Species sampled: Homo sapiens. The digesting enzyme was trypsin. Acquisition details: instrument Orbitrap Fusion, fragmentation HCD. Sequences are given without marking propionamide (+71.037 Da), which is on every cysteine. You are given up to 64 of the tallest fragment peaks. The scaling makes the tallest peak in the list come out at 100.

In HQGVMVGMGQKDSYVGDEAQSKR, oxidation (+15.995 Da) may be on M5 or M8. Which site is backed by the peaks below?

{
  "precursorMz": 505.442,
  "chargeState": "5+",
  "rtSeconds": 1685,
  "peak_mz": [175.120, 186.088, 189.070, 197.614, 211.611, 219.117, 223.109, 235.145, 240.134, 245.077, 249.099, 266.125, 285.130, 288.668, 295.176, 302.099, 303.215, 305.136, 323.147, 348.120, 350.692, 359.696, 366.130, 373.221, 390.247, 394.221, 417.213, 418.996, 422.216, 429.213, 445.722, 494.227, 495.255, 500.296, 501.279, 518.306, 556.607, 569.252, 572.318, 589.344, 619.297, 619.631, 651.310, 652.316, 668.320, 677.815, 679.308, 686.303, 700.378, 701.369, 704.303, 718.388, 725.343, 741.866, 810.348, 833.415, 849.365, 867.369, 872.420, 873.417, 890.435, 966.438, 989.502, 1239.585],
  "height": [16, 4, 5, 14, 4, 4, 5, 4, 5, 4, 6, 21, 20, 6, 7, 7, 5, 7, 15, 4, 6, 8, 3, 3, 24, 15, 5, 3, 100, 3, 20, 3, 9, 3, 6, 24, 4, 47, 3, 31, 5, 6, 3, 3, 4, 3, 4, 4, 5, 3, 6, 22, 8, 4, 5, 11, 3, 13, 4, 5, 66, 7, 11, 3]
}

A fit to b5++ at 285.130, b5+ at 569.252 and b7+ at 725.343 is obtained with M5 and not with M8. With the modification at M5, the peptide reads HQGVM(ox)VGMGQKDSYVGDEAQSKR.

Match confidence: firm
Assignments:
175.120: y1+
303.215: y2+
390.247: y3+
518.306: y4+
589.344: y5+
295.176: y5++
718.388: y6+
359.696: y6++
240.134: y6+++
833.415: y7+
417.213: y7++
890.435: y8+
445.722: y8++
989.502: y9+
495.255: y9++
677.815: y12++
741.866: y13++
556.607: y15+++
619.297: y17+++
652.316: y18+++
266.125: b2+
323.147: b3+
422.216: b4+
211.611: b4++
569.252: b5+
285.130: b5++
668.320: b6+
725.343: b7+
373.221: y3-NH3+
500.296: y4-H2O+
501.279: y4-NH3+
572.318: y5-NH3+
700.378: y6-H2O+
350.692: y6-H2O++
872.420: y8-H2O+
873.417: y8-NH3+
249.099: b2-NH3+
305.136: b3-H2O+
394.221: a4+
186.088: internal QG
189.070: internal GM
245.077: internal DE
302.099: internal GDE
348.120: internal DSY-H2O
366.130: internal DSY
429.213: internal GQKD
494.227: internal KDSY
619.631: y17+++ isotope